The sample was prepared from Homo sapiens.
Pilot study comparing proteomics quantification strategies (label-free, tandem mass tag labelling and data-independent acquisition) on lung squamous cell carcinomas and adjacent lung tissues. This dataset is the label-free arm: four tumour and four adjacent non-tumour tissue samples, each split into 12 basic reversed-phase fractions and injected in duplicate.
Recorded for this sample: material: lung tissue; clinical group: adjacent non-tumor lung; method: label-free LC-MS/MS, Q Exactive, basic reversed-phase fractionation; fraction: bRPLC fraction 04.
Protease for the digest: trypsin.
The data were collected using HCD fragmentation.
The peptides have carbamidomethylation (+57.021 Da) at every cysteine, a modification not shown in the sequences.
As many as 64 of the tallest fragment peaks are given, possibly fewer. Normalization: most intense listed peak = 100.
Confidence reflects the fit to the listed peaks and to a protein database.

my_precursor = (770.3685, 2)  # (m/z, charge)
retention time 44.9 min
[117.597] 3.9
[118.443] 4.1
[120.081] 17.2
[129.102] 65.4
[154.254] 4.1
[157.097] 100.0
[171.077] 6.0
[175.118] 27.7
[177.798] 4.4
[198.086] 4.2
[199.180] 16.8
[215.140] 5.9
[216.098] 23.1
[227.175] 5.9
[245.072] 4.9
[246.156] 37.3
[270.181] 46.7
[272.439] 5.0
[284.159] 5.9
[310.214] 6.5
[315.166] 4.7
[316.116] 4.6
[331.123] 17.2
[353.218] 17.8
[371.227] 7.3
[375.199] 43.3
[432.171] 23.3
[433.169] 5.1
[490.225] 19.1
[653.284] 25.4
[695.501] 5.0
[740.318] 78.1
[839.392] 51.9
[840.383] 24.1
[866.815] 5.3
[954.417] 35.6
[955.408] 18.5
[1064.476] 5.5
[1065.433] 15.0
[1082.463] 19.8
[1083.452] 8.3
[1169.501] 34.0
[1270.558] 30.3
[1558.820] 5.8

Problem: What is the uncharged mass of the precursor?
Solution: 1538.722 Da; that is (m/z − 1.00728) times 2.

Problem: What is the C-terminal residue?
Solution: Residue: arginine (R).

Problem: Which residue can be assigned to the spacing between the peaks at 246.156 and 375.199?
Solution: gap=129.043; residue=glutamate (E); residue mass=129.043

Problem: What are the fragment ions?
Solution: y1 175.118, y2 246.156, y3 375.199, y4 490.225, y5 653.284, y6 740.318, y7 839.392, y8 954.417, y9 1082.463, y10 1169.501, y11 1270.558, b1 157.097, b2 270.181, b3 371.227, y9-H2O 1064.476, y9-NH3 1065.433, b3-H2O 353.218, a1 129.102, internal SQ-H2O 198.086, internal LT 215.140, internal SQ 216.098, internal DEA 316.116, internal SQD 331.123, internal TSQD 432.171

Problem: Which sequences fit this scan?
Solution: (+43.01)-LLTSQDVSYDEAR, secure, 99%

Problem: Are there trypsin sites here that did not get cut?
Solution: No, none.

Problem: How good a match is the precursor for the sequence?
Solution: Theory gives m/z 770.3679; the error is then +0.8 ppm.

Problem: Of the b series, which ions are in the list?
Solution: b1, b2 and b3.

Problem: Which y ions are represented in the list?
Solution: y1, y2, y3, y4, y5, y6, y7, y8, y9, y10 and y11.